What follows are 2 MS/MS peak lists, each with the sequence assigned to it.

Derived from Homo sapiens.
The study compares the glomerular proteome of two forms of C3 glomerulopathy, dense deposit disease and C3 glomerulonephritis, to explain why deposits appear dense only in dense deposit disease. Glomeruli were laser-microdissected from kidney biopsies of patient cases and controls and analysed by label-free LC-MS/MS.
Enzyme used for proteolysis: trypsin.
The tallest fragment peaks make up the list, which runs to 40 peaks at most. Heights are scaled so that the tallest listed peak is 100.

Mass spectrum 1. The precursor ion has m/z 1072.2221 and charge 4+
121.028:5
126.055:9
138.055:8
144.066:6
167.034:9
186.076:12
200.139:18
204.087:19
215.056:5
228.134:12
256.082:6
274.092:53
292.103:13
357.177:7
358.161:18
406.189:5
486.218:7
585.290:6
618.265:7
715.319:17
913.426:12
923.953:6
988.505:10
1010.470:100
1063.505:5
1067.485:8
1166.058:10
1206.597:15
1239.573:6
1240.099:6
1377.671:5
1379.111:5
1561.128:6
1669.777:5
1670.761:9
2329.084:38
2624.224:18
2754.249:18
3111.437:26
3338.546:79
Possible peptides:
* NLEEVEFC[Carbamidomethyl]VEDKPGTHFTPVPPTPPDAC[Carbamidomethyl]R with O-linked sugar of composition HexNAc1Hex1NeuAc2 (+947.323 Da) (unlocalised): 0.90
Neutral mass: 4284.859 Da
Annotated peaks:
y3 +AC[Carbamidomethyl]R 406.19
y5 +PD 618.27
y6 +P 715.32
y6^2+ 358.16
y8 +PT 913.43
y9 +P 1010.47
y11 +PV 1206.60
y17^2+ 923.95
y22^2+ 1239.57
y24 +EF 2754.25
y27 +EEV 3111.44
b2 +NL 228.13
b3 +E 357.18
b4 +E 486.22
b5 +V 585.29
b20 2329.08
b23 +PPT 2624.22
a2 200.14
ox HexNAc fragment 138.06
ox HexNAc fragment 144.07
ox HexNAc-H2O 186.08
ox HexNAc 204.09
ox NeuAc-H2O 274.09
ox NeuAc 292.10
Y0^2+ 1669.78
Y0 3338.55

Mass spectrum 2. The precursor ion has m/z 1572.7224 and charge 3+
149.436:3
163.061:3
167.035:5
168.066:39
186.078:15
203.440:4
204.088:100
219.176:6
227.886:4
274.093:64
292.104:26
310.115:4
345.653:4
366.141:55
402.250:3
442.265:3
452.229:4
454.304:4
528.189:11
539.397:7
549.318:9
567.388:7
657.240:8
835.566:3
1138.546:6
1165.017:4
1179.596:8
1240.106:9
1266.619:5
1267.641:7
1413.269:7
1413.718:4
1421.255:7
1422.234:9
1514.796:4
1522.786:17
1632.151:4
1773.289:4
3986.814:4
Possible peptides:
* LLLGGLPESGTIYNFSGC[Carbamidomethyl]ISNVFVQR, glycosylated (about 1874 Da of glycan, composition uncertain), taking the precursor as the M+1 isotope peak: 0.90
Neutral mass: 4715.145 Da
Annotated peaks:
y3 +VQR 402.25
y4 +F 549.32
y10 1179.60
y11 +S 1266.62
y12 +F 1413.72
b5 454.30
b6 +L 567.39
a6 539.40
ox HexNAc-2H2O 168.07
ox HexNAc-H2O 186.08
ox HexNAc 204.09
ox HexHexNAc 366.14
ox Hex2HexNAc 528.19
Y0^2+ 1421.26
Y1^2+ 1522.79